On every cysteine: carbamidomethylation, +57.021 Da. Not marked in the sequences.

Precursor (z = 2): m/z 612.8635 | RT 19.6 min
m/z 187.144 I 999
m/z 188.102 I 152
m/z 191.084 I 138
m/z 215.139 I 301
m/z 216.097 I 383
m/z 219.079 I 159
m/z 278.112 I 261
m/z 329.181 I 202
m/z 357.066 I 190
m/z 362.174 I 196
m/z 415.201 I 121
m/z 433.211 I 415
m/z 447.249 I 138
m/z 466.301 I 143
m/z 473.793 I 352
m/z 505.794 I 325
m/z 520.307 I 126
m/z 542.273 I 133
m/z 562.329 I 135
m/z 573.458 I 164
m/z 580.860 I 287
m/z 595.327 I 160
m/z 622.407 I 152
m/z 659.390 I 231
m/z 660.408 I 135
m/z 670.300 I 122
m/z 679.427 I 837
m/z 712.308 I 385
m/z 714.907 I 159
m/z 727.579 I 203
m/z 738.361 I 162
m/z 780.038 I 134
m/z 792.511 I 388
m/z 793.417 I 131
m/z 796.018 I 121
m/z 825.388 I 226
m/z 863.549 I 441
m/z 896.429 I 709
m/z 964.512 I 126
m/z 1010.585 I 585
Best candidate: TLM[Oxidation]ALGSLAVTK[Label:2H(4)] [very strong]
Mods: oxidation on M3 and a SILAC label on K12; Theoretical neutral mass: 1223.7097 Da; Bonds covered: 5 of 11; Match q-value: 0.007; From protein: Transgelin (TAGLN, Q01995); Protein positions: 129-140
Fragment ions:
  187.14 a2
  191.08 internal M[Oxidation]A-CO
  215.14 b2
  219.08 internal M[Oxidation]A
  329.18 internal ALGS
  362.17 b3
  415.20 b4-H2O
  433.21 b4
  473.79 y10-CH4SO 2+
  505.79 y10 2+
  580.86 precursor-CH4SO 2+
  622.41 y6
  679.43 y7
  792.51 y8
  863.55 y9
  1010.59 y10

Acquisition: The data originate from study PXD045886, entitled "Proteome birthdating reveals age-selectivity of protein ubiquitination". The material is from Homo sapiens. Recorded for this sample: treatment: vehicle (DMSO). The proteins had been digested by trypsin. Which instrument and fragmentation? Orbitrap Fusion Lumos and HCD.